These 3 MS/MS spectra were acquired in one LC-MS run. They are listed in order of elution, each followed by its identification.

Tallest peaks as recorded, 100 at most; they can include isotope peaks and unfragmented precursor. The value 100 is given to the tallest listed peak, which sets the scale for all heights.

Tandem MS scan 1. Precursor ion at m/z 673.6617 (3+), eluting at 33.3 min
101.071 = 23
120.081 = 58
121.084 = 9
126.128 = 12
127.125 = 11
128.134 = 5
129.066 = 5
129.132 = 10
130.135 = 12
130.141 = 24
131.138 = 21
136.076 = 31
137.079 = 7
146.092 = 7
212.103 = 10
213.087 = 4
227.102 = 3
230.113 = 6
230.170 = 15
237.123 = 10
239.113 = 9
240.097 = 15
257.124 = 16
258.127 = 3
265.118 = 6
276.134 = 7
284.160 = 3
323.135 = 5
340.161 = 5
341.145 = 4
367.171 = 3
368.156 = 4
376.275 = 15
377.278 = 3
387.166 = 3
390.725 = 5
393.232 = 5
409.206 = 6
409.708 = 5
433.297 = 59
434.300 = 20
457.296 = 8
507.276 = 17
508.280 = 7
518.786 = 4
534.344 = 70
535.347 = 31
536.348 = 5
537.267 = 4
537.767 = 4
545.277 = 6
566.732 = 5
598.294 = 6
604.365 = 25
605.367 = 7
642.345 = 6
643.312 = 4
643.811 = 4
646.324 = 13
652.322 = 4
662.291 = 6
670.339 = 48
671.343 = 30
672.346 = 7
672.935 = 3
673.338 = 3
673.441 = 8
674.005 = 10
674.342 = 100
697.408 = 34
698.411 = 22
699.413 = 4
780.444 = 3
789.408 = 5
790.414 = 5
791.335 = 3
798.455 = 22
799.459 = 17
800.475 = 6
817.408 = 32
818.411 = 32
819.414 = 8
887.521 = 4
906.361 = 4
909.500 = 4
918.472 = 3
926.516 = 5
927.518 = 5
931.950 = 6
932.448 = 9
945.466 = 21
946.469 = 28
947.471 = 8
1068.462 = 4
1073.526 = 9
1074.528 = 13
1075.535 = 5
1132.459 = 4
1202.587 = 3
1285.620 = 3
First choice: (tmt)-GAVFPVSPEDEPNM(ox)ER
Certainty: confident
Explained peaks:
120.081,Imm-F
121.084,Imm-F isotope
126.128,reporter ion
127.125,reporter ion
128.134,reporter ion
129.132,reporter ion
130.135,reporter ion
130.141,reporter ion
131.138,reporter ion
230.170,tag ion
323.135,y5-NH3++
387.166,y6-H2O++
457.296,b3+
566.732,y9++
598.294,y5-CH4SO+
604.365,b4+
605.367,b4+ isotope
662.291,y5+
791.335,y6+
887.521,b7+
906.361,y7+
1068.462,y9-CH4SO+
1132.459,y9+

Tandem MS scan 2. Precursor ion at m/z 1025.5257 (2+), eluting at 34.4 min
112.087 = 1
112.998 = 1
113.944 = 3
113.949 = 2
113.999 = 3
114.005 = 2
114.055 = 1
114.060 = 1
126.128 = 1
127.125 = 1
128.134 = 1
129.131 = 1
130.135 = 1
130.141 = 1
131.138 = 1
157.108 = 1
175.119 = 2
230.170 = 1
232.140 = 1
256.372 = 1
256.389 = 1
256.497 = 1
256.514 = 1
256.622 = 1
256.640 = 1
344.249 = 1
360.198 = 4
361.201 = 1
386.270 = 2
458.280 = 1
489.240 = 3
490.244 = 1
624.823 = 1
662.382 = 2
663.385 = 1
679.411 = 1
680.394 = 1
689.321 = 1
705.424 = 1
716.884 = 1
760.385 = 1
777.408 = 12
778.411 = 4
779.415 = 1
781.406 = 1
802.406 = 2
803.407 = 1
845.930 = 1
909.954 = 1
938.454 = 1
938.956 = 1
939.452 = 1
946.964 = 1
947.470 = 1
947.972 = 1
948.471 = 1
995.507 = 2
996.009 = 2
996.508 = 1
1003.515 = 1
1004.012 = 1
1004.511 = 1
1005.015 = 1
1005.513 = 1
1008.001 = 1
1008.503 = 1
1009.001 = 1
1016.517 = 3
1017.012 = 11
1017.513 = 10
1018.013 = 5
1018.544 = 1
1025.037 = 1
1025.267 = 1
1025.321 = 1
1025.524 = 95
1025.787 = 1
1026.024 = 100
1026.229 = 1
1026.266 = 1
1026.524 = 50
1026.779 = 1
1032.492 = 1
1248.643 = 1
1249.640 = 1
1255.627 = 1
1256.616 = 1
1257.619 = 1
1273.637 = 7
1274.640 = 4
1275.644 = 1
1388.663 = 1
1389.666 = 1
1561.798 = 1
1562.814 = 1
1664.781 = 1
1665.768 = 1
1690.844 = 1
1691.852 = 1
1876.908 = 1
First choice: (tmt)-RFEDQITELAEEQGR
Certainty: confident
Explained peaks:
112.087,Imm-R-NH3
126.128,reporter ion
127.125,reporter ion
128.134,reporter ion
129.131,reporter ion
130.135,reporter ion
130.141,reporter ion
131.138,reporter ion
157.108,y1-H2O+
175.119,y1+
230.170,tag ion
232.140,y2+
360.198,y3+
361.201,y3+ isotope
386.270,b1+
489.240,y4+
490.244,y4+ isotope
624.823,b8++
662.382,b3+
663.385,b3+ isotope
689.321,y6+
716.884,b10++
760.385,b4-NH3+
777.408,b4+
778.411,b4+ isotope
779.415,b4+ 2nd isotope
781.406,b11++
802.406,y7+
803.407,y7+ isotope
845.930,b12++
909.954,b13++
1016.517,p-H2O++
1017.012,p-NH3++
1017.513,p-NH3++ isotope
1018.013,p-NH3++ 2nd isotope
1018.544,b6+
1025.524,p++
1026.024,p++ isotope
1026.524,p++ 2nd isotope
1032.492,y9+
1248.643,b8+
1249.640,b8+ isotope
1255.627,y11-H2O+
1256.616,y11-NH3+
1257.619,y11-NH3+ isotope
1273.637,y11+
1274.640,y11+ isotope
1275.644,y11+ 2nd isotope
1388.663,y12+
1389.666,y12+ isotope
1561.798,b11+
1562.814,b11+ isotope
1664.781,y14+
1690.844,b12+
1691.852,b12+ isotope

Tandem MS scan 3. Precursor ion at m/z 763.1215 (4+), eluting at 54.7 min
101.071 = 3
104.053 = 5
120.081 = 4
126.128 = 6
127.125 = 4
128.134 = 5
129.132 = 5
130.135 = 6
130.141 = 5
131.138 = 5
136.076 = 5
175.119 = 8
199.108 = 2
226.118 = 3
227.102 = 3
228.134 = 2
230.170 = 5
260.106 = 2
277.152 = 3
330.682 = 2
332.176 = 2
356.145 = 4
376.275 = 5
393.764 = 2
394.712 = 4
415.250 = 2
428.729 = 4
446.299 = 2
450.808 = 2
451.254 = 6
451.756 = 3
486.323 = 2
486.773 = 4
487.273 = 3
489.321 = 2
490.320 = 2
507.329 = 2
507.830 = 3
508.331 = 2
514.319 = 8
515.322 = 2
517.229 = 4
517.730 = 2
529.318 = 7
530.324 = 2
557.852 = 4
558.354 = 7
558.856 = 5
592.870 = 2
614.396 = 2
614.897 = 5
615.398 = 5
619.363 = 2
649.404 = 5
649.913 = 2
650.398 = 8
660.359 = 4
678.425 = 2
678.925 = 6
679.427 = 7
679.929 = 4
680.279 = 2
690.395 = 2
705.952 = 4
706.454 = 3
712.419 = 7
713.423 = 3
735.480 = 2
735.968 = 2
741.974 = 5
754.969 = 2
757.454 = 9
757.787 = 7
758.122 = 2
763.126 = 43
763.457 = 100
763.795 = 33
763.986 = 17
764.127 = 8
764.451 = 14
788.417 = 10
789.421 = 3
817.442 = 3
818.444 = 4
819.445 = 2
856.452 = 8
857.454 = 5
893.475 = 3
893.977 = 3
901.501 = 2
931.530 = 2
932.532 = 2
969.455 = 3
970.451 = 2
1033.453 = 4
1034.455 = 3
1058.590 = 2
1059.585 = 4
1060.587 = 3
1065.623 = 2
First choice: (tmt)-ANVPTPEELLNIDYSMPQQGWM(ox)DR
Certainty: probable
Explained peaks:
101.071,Imm-Q
104.053,Imm-M
126.128,reporter ion
127.125,reporter ion
128.134,reporter ion
129.132,reporter ion
130.135,reporter ion
130.141,reporter ion
131.138,reporter ion
136.076,Imm-Y
175.119,y1+
230.170,tag ion
415.250,b2+
486.323,a3+
514.319,b3+
515.322,b3+ isotope
517.229,y8++
517.730,y8++ isotope
680.279,y5+
712.419,b5+
713.423,b5+ isotope
969.455,y8-CH4SO+
970.451,y8-CH4SO+ isotope
1033.453,y8+
1034.455,y8+ isotope

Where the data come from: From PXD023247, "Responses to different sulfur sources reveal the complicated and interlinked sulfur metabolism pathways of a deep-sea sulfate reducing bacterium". Taxon: Oceanidesulfovibrio marinus. The sample: run type: fraction series; strain: CS1; material: cells. Proteins were cut into peptides with trypsin. Spectra from Q Exactive Plus, fragmentation method HCD.